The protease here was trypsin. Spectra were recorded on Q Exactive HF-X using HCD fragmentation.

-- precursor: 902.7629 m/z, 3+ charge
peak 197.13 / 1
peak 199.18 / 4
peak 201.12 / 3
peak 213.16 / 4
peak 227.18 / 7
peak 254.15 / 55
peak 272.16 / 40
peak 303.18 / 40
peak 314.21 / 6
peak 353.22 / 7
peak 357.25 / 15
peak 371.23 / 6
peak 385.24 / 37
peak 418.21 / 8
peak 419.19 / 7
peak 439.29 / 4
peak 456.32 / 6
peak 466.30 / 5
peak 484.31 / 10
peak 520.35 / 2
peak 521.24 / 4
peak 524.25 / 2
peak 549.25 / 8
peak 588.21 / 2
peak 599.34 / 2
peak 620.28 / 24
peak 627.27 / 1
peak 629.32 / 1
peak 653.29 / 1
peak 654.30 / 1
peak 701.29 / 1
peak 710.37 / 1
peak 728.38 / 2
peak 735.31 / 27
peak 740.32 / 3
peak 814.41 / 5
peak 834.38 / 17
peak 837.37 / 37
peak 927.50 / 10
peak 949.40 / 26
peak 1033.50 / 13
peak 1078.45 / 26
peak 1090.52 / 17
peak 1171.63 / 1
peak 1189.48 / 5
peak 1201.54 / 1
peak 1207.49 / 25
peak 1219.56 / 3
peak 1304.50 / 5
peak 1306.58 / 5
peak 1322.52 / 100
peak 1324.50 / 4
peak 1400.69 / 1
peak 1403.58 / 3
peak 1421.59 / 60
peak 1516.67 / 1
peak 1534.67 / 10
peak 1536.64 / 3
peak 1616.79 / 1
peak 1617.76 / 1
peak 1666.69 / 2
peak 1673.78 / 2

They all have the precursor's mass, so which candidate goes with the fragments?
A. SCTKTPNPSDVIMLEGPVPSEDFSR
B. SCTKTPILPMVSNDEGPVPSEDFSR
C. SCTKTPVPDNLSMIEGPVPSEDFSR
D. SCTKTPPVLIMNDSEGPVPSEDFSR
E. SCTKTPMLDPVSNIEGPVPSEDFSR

Choice D, SCTKTPPVLIMNDSEGPVPSEDFSR.

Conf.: confident, 99%
Peak labels:
419.19  y7(2+)
521.24  b5
524.25  y4
653.29  y5
740.32  y6
814.41  b8
837.37  y7
927.50  b9
1033.50  y9
1090.52  y10
1171.63  b11
1201.54  y11-18
1219.56  y11
1306.58  y12
1400.69  b13
1616.79  b15
1666.69  y15
1673.78  b16
Probable second peptide in the scan: ASLLVDEEDVDAMDQR, 2+, precursor 903.41. Ions: b3 272.16, y2 303.18, b4 385.24, y3 418.21, b5 484.31, y4 549.25, b6 599.34, y5 620.28, b7 728.38, y6 735.31, y7 834.38, y8 949.40, y9 1078.45, y10 1207.49, y11 1322.52, y12 1421.59, y13 1534.67